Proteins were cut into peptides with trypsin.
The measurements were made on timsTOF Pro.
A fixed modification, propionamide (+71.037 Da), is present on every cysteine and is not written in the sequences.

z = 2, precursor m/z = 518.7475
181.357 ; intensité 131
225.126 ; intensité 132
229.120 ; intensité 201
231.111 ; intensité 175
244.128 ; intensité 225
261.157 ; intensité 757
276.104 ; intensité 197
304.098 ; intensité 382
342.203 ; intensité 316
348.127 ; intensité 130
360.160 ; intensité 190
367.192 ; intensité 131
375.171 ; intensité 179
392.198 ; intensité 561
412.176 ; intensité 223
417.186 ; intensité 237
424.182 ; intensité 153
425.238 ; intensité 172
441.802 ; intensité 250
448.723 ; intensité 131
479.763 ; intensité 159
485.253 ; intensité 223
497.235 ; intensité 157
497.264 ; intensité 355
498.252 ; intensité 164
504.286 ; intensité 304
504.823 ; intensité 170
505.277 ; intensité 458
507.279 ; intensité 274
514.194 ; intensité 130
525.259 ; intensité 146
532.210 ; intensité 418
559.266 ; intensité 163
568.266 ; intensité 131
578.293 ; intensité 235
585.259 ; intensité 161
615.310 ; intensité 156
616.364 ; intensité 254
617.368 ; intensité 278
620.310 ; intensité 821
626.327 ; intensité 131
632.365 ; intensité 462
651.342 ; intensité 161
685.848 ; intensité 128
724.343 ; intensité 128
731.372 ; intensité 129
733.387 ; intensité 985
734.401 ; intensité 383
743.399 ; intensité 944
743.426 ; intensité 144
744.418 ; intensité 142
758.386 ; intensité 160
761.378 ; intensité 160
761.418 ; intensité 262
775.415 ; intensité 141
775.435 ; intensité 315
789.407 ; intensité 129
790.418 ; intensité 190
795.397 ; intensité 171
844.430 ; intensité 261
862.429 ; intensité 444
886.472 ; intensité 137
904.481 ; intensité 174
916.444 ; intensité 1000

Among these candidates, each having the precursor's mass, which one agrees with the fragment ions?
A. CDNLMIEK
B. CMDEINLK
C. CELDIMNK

Final answer: C, CELDIMNK. The matched b and y ions number 1 for A, 2 for B and 10 for C.

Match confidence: 0.99
Annotated peaks: y2 +NK 261.157 | y3 +M 392.198 | y4 +I 505.277 | y5 +D 620.310 | y6 +L 733.387 | y6++ 367.192 | y7 +E 862.429 | b2 +CE 304.098 | b3 +L 417.186 | b4 +D 532.210 | y2-NH3 244.128 | y3-NH3 375.171 | y7-H2O 844.430 | b4-H2O 514.194 | a2 276.104 | int LDI 342.203 | int DIM 360.160